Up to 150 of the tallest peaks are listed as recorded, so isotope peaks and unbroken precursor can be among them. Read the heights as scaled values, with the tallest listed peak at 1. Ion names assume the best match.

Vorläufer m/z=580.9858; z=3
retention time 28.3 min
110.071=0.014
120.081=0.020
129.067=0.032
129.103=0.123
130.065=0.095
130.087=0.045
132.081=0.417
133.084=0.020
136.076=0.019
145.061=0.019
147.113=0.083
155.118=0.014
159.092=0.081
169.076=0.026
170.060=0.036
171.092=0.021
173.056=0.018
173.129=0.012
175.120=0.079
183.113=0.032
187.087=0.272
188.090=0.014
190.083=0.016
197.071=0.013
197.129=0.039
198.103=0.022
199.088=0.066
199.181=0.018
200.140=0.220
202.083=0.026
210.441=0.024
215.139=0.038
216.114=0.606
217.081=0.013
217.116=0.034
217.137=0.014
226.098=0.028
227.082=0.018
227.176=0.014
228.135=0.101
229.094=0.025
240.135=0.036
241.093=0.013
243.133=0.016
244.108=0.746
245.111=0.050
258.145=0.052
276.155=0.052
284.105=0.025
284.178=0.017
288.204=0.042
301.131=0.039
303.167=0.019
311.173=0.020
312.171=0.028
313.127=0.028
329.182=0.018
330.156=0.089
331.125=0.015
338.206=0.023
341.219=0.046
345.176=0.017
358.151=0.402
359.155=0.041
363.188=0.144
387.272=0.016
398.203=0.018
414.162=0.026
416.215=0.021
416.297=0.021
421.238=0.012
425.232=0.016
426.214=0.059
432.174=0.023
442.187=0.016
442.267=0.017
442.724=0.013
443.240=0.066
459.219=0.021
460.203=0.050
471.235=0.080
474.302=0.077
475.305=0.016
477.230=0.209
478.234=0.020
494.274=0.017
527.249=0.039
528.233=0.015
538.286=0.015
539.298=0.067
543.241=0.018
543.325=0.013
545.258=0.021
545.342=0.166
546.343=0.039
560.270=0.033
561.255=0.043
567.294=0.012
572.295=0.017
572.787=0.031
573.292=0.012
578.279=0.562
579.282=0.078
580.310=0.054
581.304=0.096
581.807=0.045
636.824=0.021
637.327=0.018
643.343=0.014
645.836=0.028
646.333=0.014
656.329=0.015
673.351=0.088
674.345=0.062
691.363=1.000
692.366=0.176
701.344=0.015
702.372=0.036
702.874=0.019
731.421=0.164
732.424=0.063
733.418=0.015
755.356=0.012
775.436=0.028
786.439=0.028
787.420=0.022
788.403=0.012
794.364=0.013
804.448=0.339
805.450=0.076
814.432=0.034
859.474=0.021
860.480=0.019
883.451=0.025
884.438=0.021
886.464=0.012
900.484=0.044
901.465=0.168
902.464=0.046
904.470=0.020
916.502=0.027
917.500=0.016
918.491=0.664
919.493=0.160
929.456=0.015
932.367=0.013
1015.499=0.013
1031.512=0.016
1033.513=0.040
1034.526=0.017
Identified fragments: 175.120 (y(1)), 197.129 (a(2)), 200.140 (y(3)-NH3(2+)), 329.182 (y(5)-NH3(2+)), 338.206 (b(3)), 416.297 (y(3)), 545.342 (y(4)), 546.343 (y(4) M+1), 572.295 (y(9)-H2O(2+)), 572.787 (y(9)-NH3(2+)), 573.292 (y(9)-NH3(2+) M+1), 636.824 (y(10)-H2O(2+)), 637.327 (y(10)-H2O(2+) M+1), 645.836 (y(10)(2+)), 646.333 (y(10)(2+) M+1), 702.372 (y(11)(2+)), 702.874 (y(11)(2+) M+1), 775.436 (y(6)), 886.464 (y(7)-H2O), 904.470 (y(7)), 1015.499 (y(8)-H2O), 1033.513 (y(8)), 1034.526 (y(8) M+1)
Top hit: [Gln->pyro-Glu]-QIILEKEETEELKR
Assignment confidence: highly likely
Modified residues: cyclisation to pyroglutamate on the N-terminus | Chemical formula: C76H129N19O27 | Theoretical neutral mass: 1739.9305 Da | Precursor error: +2.9 ppm | Intensity explained: 9% | Backbone bonds with an ion: 8 of 13 | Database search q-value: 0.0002 | From protein: X-ray repair cross-complementing protein 6 (XRCC6, P12956) | Protein's organism: Homo sapiens | Stretches of unproven order: Q1-I3, E5-K6, T9-E10, L12-K13
Another precursor seems to contribute: GWNILTNSEK/2 at m/z 581.30, with 147.113 (y(1)), 244.108 (b(2)), 276.155 (y(2)), 358.151 (b(3)), 363.188 (y(3)), 471.235 (b(4)), 477.230 (y(4)), 578.279 (y(5)), 691.363 (y(6)), 804.448 (y(7)), 918.491 (y(8))

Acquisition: The sample was taken from Homo sapiens. Conditions of this sample: strain: HEK293T; material: cells; treatment: bait: NME4. Protein digestion was performed with trypsin. Acquired on Q Exactive HF with HCD.